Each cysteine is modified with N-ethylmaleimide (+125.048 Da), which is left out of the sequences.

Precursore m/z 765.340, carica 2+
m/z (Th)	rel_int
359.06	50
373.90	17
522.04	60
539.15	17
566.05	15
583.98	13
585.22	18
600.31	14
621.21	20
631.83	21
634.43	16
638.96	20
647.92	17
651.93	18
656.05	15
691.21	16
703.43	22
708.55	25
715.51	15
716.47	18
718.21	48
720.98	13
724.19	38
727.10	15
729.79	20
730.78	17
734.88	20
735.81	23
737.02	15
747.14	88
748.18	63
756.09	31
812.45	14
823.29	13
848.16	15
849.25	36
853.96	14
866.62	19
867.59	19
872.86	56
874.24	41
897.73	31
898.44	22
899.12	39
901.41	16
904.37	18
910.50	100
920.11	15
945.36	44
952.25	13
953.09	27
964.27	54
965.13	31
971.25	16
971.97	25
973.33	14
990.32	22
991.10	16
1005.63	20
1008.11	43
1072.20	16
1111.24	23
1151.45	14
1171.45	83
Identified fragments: b9 at 1171.45; y4 at 522.04; y7 at 964.27; y3 at 359.06; b8 at 1008.11; y6 at 849.25; y7 isotope at 965.13; precursor-H2O 2+ at 756.09; y8 at 1111.24; b8-H2O at 990.32; y5 at 621.21; b5 at 566.05
Peptide: GVDFFDCVYPSR
Estimated probability: 99%
Chemical formula: C70H96N16O21S | Calculated mass: 1528.6657 Da | Bonds covered: 6 of 11 | Order taken from the database: G1-F4, P10-R12

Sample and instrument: The protease here was trypsin. Instrument used: Orbitrap Fusion Lumos. Fragmentation used: CID. Fragment m/z values are accurate only to about 0.5.